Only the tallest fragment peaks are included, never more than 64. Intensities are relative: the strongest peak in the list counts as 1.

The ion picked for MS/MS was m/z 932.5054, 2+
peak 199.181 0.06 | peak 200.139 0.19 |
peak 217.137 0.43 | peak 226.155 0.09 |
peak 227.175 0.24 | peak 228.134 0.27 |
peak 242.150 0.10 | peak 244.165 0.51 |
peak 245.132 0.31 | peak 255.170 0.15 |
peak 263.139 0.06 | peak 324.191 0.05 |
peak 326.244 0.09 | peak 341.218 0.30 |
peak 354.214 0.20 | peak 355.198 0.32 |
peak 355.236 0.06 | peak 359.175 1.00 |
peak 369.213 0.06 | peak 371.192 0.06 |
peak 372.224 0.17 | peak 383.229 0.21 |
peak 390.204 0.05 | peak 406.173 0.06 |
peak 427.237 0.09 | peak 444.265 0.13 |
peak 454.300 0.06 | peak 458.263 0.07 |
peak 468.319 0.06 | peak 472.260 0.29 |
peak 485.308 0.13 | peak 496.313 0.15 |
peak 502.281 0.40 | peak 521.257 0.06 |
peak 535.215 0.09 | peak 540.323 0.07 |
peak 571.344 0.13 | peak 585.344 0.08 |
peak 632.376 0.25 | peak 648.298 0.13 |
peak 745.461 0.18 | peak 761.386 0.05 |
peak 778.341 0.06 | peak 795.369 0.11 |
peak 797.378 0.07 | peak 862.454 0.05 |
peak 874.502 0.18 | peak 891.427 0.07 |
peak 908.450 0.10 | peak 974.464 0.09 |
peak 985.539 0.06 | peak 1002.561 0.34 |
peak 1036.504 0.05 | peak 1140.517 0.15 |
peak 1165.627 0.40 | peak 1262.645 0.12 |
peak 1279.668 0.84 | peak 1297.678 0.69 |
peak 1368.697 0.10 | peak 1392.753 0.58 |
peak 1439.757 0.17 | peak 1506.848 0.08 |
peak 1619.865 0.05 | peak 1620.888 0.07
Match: MLNLLNYQELFIQPK (prob. 99%)
Elemental formula: C87H138N20O23S
Theoretical neutral mass: 1862.9964 Da
Precursor error: -0.1 ppm
Matched intensity: 69%
Bonds covered: 12 of 14
From protein: Nucleoporin NUP188 (NUP188, P52593)
Residues: 1560-1574
Taxon: Saccharomyces cerevisiae
Order not shown by the fragments: M1-L2, P14-K15
Assignments:
peak 199.181 0.06 [internal LL-CO] | peak 200.139 0.19 [internal LN-CO] |
peak 217.137 0.43 [a2] | peak 226.155 0.09 [y2-H2O] |
peak 227.175 0.24 [internal LL] | peak 228.134 0.27 [internal LN] |
peak 242.150 0.10 [internal IQ] | peak 244.165 0.51 [y2] |
peak 245.132 0.31 [b2] | peak 255.170 0.15 [n/a] |
peak 263.139 0.06 [n/a] | peak 324.191 0.05 [n/a] |
peak 326.244 0.09 [n/a] | peak 341.218 0.30 [internal LNL] |
peak 354.214 0.20 [y3-H2O] | peak 355.198 0.32 [y3-NH3] |
peak 355.236 0.06 [n/a] | peak 359.175 1.00 [b3] |
peak 369.213 0.06 [n/a] | peak 371.192 0.06 [internal QEL] |
peak 372.224 0.17 [y3] | peak 383.229 0.21 [n/a] |
peak 390.204 0.05 [internal ELF] | peak 406.173 0.06 [internal NYQ] |
peak 427.237 0.09 [n/a] | peak 444.265 0.13 [a4] |
peak 454.300 0.06 [internal LNLL] | peak 458.263 0.07 [n/a] |
peak 468.319 0.06 [n/a] | peak 472.260 0.29 [b4] |
peak 485.308 0.13 [y4] | peak 496.313 0.15 [n/a] |
peak 502.281 0.40 [n/a] | peak 521.257 0.06 [n/a] |
peak 535.215 0.09 [internal NYQE] | peak 540.323 0.07 [n/a] |
peak 571.344 0.13 [n/a] | peak 585.344 0.08 [b5] |
peak 632.376 0.25 [y5] | peak 648.298 0.13 [n/a] |
peak 745.461 0.18 [y6] | peak 761.386 0.05 [n/a] |
peak 778.341 0.06 [n/a] | peak 795.369 0.11 [n/a] |
peak 797.378 0.07 [n/a] | peak 862.454 0.05 [b7] |
peak 874.502 0.18 [y7] | peak 891.427 0.07 [n/a] |
peak 908.450 0.10 [n/a] | peak 974.464 0.09 [n/a] |
peak 985.539 0.06 [y8-NH3] | peak 1002.561 0.34 [y8] |
peak 1036.504 0.05 [n/a] | peak 1140.517 0.15 [n/a] |
peak 1165.627 0.40 [y9] | peak 1262.645 0.12 [y10-NH3] |
peak 1279.668 0.84 [y10] | peak 1297.678 0.69 [n/a] |
peak 1368.697 0.10 [n/a] | peak 1392.753 0.58 [y11] |
peak 1439.757 0.17 [n/a] | peak 1506.848 0.08 [n/a] |
peak 1619.865 0.05 [y13] | peak 1620.888 0.07 [n/a]

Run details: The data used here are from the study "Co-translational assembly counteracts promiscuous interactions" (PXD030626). The material is from Saccharomyces cerevisiae. The sample was digested using trypsin. The instrument used was Orbitrap Fusion Lumos. Note that fragments of known charge are reported as if singly charged.